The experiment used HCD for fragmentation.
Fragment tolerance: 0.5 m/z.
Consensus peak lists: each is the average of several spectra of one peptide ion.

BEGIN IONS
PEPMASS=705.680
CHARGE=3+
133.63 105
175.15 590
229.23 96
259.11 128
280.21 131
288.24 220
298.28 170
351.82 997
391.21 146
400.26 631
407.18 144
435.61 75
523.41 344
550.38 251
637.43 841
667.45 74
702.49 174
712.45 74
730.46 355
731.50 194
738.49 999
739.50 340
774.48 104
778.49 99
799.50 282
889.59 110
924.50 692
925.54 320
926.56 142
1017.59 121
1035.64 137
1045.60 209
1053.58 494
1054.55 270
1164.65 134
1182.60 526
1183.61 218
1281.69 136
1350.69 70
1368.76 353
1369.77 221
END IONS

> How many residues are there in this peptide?
Length: 17 residues.

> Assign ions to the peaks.
y1 = 175.15; y4 = 550.38; y5 = 637.43; y6 = 738.49; y7 = 924.50; y8 = 1053.58; y9 = 1182.60; y10 = 1281.69; y11 = 1368.76; b3 = 400.26; y9-H2O = 1164.65; y11-H2O = 1350.69; b6-NH3 = 730.46; b9-NH3 = 1045.60; b13-H2O 2+ = 774.48; b6-NH3 isotope = 731.50; y6 isotope = 739.50; y7 isotope = 925.54; y8 isotope = 1054.55; y9 isotope = 1183.61; y11 isotope = 1369.77

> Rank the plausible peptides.
QRDHPLSVEEWTSFLDR, probability 0.99

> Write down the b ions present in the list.
b3.